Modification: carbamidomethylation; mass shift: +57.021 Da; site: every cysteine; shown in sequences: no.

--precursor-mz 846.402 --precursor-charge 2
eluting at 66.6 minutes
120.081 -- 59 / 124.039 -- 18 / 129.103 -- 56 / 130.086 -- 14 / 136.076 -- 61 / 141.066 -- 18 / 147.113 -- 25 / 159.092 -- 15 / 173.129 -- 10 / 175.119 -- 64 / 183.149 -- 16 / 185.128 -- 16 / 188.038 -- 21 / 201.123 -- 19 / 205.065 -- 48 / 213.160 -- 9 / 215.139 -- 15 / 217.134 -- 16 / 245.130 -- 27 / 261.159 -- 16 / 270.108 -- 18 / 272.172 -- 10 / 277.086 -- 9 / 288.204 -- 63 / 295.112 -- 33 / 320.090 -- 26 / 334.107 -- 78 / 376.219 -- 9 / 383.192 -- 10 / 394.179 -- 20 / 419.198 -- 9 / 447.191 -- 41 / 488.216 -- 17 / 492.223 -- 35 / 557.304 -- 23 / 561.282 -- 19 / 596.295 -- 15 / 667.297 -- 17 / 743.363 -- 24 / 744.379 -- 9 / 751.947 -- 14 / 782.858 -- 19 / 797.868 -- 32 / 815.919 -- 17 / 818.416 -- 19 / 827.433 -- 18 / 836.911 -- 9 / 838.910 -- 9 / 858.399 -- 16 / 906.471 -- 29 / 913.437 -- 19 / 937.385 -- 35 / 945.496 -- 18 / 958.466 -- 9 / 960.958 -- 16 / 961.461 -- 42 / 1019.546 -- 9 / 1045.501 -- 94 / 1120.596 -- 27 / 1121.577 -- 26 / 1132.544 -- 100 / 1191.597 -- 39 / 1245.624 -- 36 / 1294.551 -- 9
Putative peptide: GM(+15.99)ELLSPEDLVNACK
Probability: 0.99
Runners-up: nothing close
Mods: oxidation on M2; Calculated monoisotopic mass: 1690.7906 Da; Share of listed intensity explained: 35%; Backbone bonds with an ion: 7 of 14; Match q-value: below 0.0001; Precursor neutral mass: 1690.789 Da
Peak annotations: 147.11 is y1; 492.22 is y4; 1045.50 is y9; 1132.54 is y10; 1245.62 is y11; 744.38 is y13++; 205.07 is b2; 334.11 is b3; 447.19 is b4; 129.10 is y1-H2O; 130.09 is y1-NH3; 141.07 is b2-CH4SO; 270.11 is b3-CH4SO; 383.19 is b4-CH4SO; 419.20 is a4

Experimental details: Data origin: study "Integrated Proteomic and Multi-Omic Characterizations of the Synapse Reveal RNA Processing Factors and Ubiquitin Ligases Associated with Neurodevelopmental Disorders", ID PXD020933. The study's record names Homo sapiens and Mus musculus. Sample details: strain: hiPSC-derived induced neurons; material: induced neurons; time: 3 weeks; extract: postsynaptic density fraction. The proteins had been digested by trypsin. Fragmentation by HCD; spectra measured on Q Exactive.